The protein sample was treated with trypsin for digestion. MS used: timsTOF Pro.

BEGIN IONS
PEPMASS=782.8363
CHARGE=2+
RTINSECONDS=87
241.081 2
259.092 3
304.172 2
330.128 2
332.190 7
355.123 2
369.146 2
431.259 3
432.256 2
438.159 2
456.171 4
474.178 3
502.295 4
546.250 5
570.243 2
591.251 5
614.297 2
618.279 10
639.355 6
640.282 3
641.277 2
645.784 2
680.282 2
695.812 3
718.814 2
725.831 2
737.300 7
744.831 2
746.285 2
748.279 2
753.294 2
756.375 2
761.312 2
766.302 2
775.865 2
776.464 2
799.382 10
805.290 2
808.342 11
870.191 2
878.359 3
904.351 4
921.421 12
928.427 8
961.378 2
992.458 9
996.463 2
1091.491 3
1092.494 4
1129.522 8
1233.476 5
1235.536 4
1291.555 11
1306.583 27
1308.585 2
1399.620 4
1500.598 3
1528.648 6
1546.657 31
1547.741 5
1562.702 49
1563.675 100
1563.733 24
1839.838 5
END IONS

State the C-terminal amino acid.
Lysine [K].

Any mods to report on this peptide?
Yes. Modification entry: carbamidomethylation on C8.

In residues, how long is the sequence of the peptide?
Length: 14 residues.

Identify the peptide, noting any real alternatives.
EEAGSYEC[+57.0215]HAVNAK, near certain, 99%

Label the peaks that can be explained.
332.19: y3, 431.26: y4, 502.30: y5, 639.36: y6, 799.38: y7, 928.43: y8, 1091.49: y9, 546.25: y9++, 1235.54: y11, 618.28: y11++, 1306.58: y12, 259.09: b2, 330.13: b3, 474.18: b5, 1233.48: b11, 241.08: b2-H2O, 369.15: b4-H2O, 456.17: b5-H2O, 748.28: b7-H2O, 1092.49: y9 iso1